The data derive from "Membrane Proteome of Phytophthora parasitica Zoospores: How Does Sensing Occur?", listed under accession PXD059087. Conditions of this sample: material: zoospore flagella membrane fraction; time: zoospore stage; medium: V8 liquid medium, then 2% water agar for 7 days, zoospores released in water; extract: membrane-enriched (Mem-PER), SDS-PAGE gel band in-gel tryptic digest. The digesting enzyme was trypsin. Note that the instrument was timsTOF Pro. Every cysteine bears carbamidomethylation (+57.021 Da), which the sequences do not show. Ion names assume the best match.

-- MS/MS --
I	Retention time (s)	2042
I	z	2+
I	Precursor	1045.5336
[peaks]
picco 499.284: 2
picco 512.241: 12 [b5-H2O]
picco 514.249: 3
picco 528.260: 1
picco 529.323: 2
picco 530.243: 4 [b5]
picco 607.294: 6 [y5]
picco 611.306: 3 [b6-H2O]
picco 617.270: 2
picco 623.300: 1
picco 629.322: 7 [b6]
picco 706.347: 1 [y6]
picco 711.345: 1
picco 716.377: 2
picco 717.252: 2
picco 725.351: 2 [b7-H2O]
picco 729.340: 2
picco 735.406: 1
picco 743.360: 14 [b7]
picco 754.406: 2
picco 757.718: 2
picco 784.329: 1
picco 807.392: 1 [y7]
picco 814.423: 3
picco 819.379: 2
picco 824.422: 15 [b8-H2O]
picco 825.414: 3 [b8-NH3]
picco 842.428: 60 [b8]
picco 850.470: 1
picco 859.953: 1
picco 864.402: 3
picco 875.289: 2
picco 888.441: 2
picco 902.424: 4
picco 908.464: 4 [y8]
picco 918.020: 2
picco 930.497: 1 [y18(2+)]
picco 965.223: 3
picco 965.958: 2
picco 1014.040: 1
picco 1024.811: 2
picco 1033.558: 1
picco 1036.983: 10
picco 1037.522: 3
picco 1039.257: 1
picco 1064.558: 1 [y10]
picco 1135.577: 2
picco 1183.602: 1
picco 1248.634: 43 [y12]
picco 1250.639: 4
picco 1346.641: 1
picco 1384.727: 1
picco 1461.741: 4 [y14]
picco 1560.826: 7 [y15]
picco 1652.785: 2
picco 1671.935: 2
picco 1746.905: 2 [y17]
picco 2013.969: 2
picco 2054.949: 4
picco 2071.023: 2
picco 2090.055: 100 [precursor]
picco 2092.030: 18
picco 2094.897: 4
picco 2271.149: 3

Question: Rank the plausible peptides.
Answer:
1. DDLSVVNVPSGVTTVM(ox)LDGR	99%

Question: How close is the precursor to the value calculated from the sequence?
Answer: The calculated m/z is 1045.5253, so the error is +7.9 ppm.

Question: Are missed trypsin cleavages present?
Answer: No site was missed.

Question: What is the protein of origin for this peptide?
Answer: CSC1 protein 1 (AM587_10016483, A0A0W8B5J6), residues 1187 to 1206 (not unique: other genes encoding it, 4).